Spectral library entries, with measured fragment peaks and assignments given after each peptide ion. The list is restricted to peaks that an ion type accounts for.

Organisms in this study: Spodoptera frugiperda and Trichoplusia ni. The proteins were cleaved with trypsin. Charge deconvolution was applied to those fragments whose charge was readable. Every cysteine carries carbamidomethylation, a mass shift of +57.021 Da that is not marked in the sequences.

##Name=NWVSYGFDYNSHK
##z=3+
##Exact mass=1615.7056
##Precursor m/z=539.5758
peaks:
967.423 100.0 "y8" | 273.134 99.0 "a2" | 136.075 78.4 "imm Y" | 120.081 77.9 "imm F" | 284.172 30.9 "y2" | 763.334 30.4 "y6" | 129.103 23.7 "y1-H2O" | 159.092 23.5 "imm W" | 648.310 21.7 "y5" | 147.113 21.3 "y1" |
266.160 18.9 "y2-H2O" | 301.128 13.4 "b2"
Est. probability: 0.99

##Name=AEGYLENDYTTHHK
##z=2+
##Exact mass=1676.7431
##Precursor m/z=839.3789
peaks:
1144.499 100.0 "y9" | 1015.455 73.5 "y8" | 1257.594 65.4 "y10" | 258.109 56.4 "b3" | 393.176 42.3 "a4" | 201.087 38.0 "b2" | 1126.490 36.2 "y9-H2O" | 786.393 34.2 "y6" | 193.097 24.9 "internal GY-CO" | 136.076 24.4 "imm Y" |
421.232 23.7 "y3" | 284.173 21.3 "y2" | 173.092 19.1 "a2" | 623.326 16.9 "y5" | 998.423 15.4 "y8-NH3" | 421.173 15.3 "b4" | 629.298 15.0 "y10(2+)" | 522.280 14.0 "y4" | 739.340 8.3 "y12(2+)" | 901.409 7.6 "y7" |
266.163 7.6 "y2-H2O" | 1477.667 7.4 "y12" | 350.136 7.1 "internal EGY" | 221.091 6.8 "internal GY" | 334.178 5.3 "internal GYL" | 332.125 4.9 "internal EGY-H2O" | 243.133 4.3 "internal LE" | 147.113 3.9 "y1" | 275.124 3.9 "internal HH"
Est. probability: 0.99

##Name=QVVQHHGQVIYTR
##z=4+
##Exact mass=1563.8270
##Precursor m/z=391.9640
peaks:
439.230 100.0 "y3" | 786.405 25.6 "b7" | 448.728 22.2 "b8-H2O(2+)" | 175.119 18.8 "y1" | 276.167 17.0 "y2" | 914.459 15.4 "b8" | 136.076 15.1 "imm Y" | 768.384 13.7 "b7-H2O" | 200.140 11.6 "a2" | 552.316 11.4 "y4" |
574.309 9.1 "b5-H2O" | 259.139 8.4 "y2-NH3" | 769.370 8.3 "b7-NH3" | 228.133 5.6 "b2" | 158.092 2.8 "y1-NH3" | 422.204 2.6 "y3-NH3" | 237.124 2.5 "internal YT-CO" | 460.204 2.4 "internal QHHG" | 421.221 2.1 "y3-H2O" | 323.147 1.9 "internal HGQ" |
356.682 1.9 "b6-NH3(2+)" | 275.124 1.8 "internal HH" | 265.120 1.6 "internal YT" | 210.124 1.6 "b2-H2O" | 309.192 1.6 "b3-H2O" | 498.265 1.5 "b9-H2O(2+)"
Est. probability: 0.99